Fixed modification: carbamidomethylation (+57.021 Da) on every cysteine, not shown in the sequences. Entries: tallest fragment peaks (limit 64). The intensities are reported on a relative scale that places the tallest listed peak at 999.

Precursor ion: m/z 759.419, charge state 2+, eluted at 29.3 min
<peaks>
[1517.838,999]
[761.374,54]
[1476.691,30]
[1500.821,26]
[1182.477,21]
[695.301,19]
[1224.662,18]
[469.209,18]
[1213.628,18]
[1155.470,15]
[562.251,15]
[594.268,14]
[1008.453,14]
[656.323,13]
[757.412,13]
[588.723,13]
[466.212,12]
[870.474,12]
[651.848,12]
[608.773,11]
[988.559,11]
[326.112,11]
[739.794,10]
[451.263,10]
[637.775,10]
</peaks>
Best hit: IFNRPEIETISAK (low, 60%)
Observed mass: 1516.823 Da
Peak assignments:
m/z 757.412: b6
m/z 870.474: b7
m/z 1517.838: parent

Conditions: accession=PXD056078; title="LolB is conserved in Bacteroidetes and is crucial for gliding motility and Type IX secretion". The sample was obtained from Flavobacterium johnsoniae. Membranes pelleted by ultracentrifugation, inner membrane solubilized with N-lauroylsarcosine; FASP trypsin digestion; nanoElute2 60 min gradient, C18 25 cm column; timsTOF Pro PASEF; PEAKS label-free quantification. Digestion protease: trypsin. Source instrument: timsTOF Pro.